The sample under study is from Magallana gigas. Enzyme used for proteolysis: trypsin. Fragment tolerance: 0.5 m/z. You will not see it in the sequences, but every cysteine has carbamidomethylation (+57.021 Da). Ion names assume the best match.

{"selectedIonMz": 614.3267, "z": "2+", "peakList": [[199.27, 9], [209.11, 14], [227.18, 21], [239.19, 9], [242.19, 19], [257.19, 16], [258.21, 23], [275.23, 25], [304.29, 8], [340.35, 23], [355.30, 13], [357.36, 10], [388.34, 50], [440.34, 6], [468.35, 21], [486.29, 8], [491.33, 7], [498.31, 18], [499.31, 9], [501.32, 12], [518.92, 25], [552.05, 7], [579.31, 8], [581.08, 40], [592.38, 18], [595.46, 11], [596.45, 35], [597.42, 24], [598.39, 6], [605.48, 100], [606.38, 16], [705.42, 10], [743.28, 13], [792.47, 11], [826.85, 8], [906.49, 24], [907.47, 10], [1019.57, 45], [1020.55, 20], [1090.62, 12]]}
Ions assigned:
209.11,b2+
304.29,b3-H2O+
491.33,y5+
501.32,y10-H2O++
592.38,y6+
605.48,parent-H2O++
705.42,y7+
792.47,y8+
906.49,y9+
907.47,y9+ iso1
1019.57,y10+
1020.55,y10+ iso1
1090.62,y11+
Candidates, best first:
1) HALNSLTSSAAR (firm, 99%)
Precursor mass error: +1.7 ppm; Matched intensity: 38%; Residues the ladder does not order: S8-R12